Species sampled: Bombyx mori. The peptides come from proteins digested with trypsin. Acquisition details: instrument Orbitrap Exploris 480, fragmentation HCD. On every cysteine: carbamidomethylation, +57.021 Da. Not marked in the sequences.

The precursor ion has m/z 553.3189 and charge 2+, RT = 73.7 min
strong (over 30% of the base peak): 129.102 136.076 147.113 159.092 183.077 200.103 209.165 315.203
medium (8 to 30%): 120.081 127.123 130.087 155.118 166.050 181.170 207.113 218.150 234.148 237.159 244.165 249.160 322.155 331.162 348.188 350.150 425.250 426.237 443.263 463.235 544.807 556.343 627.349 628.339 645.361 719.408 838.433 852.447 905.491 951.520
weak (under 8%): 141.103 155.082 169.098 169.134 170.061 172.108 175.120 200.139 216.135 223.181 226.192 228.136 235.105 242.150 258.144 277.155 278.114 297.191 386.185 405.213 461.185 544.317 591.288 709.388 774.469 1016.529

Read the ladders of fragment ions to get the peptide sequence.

The 2+ precursor at m/z 553.3189 corresponds to a neutral mass of 1104.623 Da.

y series from the C-terminal end, starting value H2O + H+ (19.018):
y1 147.113: +128.095 = K
y2 234.148: +87.035 = S
y3 348.188: +114.040 = N
y ion 709.388: +361.200 = a stretch of undetermined residues
y ion 838.433: +129.045 = E
y ion 951.520: +113.087 = L/I
Gap between the last y ion and the whole peptide (MH+): 154.11 = K with the terminal +26.02

The b series goes from the N-terminus, and its starting value is a proton (1.007):
b1 155.118: +154.111 = K with the terminal +26.02
b ion 544.317: +389.199 = a stretch of undetermined residues
b ion 645.361: +101.044 = T

b 544.317 plus y 709.388 differs from the neutral mass plus two protons by 147.07 = F
b 645.361 plus y 348.188 differs from the neutral mass plus two protons by 113.09 = L/I

Spectrum assigned to (+26)-KLEFTINSK (calc. 1104.618 Da). Note that the steps do not separate L from I.

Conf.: probable, 90%
Peak identities: F immonium (120.081), a1 (127.123), y1-H2O (129.102), y1-NH3 (130.087), y1 (147.113), b1 (155.118), y2-H2O (216.135), y2 (234.148), y3-NH3 (331.162), y3 (348.188), y4-H2O (443.263), b4 (544.317), p-NH3^2 (544.807), b5-H2O (627.349), b5-NH3 (628.339), b5 (645.361), y6 (709.388), y7 (838.433), y8 (951.520)